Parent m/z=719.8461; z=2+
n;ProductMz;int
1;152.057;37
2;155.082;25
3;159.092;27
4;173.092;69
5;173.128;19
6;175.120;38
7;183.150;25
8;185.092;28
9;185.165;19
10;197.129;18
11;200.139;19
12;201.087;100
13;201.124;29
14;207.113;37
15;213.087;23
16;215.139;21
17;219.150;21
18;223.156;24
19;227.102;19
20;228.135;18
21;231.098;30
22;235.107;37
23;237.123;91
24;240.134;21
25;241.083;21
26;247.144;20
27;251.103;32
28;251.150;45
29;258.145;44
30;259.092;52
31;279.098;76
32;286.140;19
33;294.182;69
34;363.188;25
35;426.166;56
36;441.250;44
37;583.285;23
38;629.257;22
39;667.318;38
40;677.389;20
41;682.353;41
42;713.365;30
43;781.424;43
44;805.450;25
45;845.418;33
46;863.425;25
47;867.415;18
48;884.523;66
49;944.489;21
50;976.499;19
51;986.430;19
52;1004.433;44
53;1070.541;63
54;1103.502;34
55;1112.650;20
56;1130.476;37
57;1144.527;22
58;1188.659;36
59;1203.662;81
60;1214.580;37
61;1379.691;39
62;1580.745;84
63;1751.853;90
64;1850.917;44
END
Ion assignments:
237.123  y2
805.450  y7
259.092  b2
1004.433  b8
1103.502  b9
241.083  b2-H2O
986.430  b8-H2O
231.098  a2
Call: EEYPDKNQVVFA
Reliability: 75%
Precursor neutral mass: 1437.678 Da

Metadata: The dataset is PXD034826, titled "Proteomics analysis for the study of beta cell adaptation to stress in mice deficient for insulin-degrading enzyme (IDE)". Organism of origin: Mus musculus. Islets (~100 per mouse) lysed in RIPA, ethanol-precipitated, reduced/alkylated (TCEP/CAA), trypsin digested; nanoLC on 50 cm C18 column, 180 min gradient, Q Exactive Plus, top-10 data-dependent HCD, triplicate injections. Conditions of this sample: strain: NOD; material: pancreatic islets. The proteins were cleaved with trypsin. Where isotope peaks gave a fragment's charge, it was converted to its singly charged m/z.